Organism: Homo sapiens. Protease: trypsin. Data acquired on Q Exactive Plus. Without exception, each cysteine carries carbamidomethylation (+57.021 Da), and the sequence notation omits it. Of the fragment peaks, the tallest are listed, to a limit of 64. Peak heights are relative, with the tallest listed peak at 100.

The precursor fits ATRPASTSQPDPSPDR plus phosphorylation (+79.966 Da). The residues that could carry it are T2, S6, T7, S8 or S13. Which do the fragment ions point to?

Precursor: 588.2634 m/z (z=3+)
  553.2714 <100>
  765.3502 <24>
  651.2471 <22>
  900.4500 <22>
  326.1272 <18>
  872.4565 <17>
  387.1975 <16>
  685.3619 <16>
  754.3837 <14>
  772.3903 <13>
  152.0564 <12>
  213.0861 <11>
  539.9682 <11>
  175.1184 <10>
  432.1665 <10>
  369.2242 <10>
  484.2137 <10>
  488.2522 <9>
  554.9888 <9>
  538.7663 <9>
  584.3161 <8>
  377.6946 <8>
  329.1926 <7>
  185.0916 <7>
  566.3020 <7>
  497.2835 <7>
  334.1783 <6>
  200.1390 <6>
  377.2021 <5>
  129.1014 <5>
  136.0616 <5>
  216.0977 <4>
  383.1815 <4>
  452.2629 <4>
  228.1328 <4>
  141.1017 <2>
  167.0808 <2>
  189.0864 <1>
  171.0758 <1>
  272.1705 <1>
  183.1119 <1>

Modified at S13: ATRPASTSQPDPS[Phospho]PDR. There is a fit between y5++ at 326.1272, y5 at 651.2471 and b9 at 900.4500 and S13, and none between y5++ at 326.1272, y5 at 651.2471 and b9 at 900.4500 and S8. The fragment evidence, y5++ at 326.1272, y5 at 651.2471 and b9 at 900.4500, agrees with S13 but not with T7. Evidence: y5++ at 326.1272, y5 at 651.2471 and b9 at 900.4500. Fits S13. Does not fit S6.

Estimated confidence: 0.99
Matched peaks: y5-H3PO4 (553.27), y7-H3PO4 (765.35), y5 (651.25), b9 (900.45), y5++ (326.13), a9 (872.46), y3 (387.20), b7 (685.36), b8-H2O (754.38), b8 (772.39), int. PD (213.09), y1 (175.12), y7++ (432.17), b6 (584.32), b8-H2O++ (377.69), b3 (329.19), int. PD-CO (185.09), b6-H2O (566.30), b5 (497.28), b7-H2O++ (334.18), int. SQ (216.10), y7-H3PO4++ (383.18), int. ST (189.09), int. ST-H2O (171.08)